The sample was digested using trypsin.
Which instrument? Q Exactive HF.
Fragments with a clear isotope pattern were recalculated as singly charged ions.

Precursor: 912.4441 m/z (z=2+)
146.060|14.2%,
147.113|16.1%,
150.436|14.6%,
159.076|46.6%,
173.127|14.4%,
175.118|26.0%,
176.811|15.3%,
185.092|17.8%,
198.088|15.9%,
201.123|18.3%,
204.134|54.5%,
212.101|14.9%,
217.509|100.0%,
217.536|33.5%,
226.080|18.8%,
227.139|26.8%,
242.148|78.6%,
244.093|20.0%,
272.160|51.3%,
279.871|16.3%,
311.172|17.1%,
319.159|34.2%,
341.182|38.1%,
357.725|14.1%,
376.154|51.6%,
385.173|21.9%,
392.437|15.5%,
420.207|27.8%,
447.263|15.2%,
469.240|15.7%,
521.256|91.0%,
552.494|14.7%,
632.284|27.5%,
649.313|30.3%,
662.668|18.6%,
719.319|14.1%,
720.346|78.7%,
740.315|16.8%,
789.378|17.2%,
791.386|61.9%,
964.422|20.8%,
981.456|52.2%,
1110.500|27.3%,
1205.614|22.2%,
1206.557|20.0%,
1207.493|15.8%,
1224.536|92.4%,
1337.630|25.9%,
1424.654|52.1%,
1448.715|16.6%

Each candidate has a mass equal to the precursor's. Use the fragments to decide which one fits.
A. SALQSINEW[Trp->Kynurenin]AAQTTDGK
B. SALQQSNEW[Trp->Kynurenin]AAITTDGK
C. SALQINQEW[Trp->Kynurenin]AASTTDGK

Option: A; peptide: SALQSINEW[Trp->Kynurenin]AAQTTDGK. For the b and y ions, the match counts are 15 for A, 8 for B and 8 for C.

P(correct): 90%
Peak identities:
147.11	y(1)
159.08	b(2)
173.13	int. SI-CO
201.12	int. SI
204.13	y(2)
226.08	int. NE-H2O
242.15	int. LQ
244.09	int. NE
272.16	b(3)
319.16	y(3)
420.21	y(4)
469.24	b(5)-H2O
521.26	y(5)
632.28	y(6)-NH3
649.31	y(6)
720.35	y(7)
791.39	y(8)
964.42	y(9)-NH3
981.46	y(9)
1110.50	y(10)
1206.56	y(11)-H2O
1224.54	y(11)
1337.63	y(12)
1424.65	y(13)